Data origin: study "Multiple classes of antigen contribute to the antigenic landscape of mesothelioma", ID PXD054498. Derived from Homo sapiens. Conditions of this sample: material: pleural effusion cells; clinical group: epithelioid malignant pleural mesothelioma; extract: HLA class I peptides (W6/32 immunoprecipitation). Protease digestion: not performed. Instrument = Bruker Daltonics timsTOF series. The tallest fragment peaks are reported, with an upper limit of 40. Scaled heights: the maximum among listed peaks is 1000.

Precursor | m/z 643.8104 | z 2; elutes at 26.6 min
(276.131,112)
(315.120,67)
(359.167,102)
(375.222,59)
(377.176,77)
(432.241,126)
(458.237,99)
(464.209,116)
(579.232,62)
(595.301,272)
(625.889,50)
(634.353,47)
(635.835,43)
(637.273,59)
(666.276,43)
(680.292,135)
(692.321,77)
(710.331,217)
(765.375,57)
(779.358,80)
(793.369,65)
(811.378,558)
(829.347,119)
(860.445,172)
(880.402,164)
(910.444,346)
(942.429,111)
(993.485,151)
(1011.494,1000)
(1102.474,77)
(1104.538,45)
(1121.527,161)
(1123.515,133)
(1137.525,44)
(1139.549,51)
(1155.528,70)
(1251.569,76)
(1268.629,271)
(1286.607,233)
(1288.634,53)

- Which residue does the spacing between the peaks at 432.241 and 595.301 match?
  The observed gap, 163.060, agrees with the residue mass of tyrosine (Y), 163.063.

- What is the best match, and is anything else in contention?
  FQTVTDYGKDL
Certainty: 0.99
Alternative assignments: none close

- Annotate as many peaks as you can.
  * 276.131 = b2
* 359.167 = b3-H2O
* 375.222 = y3
* 377.176 = b3
* 432.241 = y4
* 458.237 = b4-H2O
* 464.209 = internal-DYGK
* 595.301 = y5
* 692.321 = b6
* 710.331 = y6
* 793.369 = y7-H2O
* 811.378 = y7
* 910.444 = y8
* 993.485 = y9-H2O
* 1011.494 = y9
* 1121.527 = y10-H2O
* 1137.525 = b10-H2O
* 1139.549 = y10
* 1155.528 = b10
* 1286.607 = precursor

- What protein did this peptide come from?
  Apolipoprotein A-II (APOA2, P02652), residues 38 to 48.

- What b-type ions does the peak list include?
  b2, b3, b6 and b10.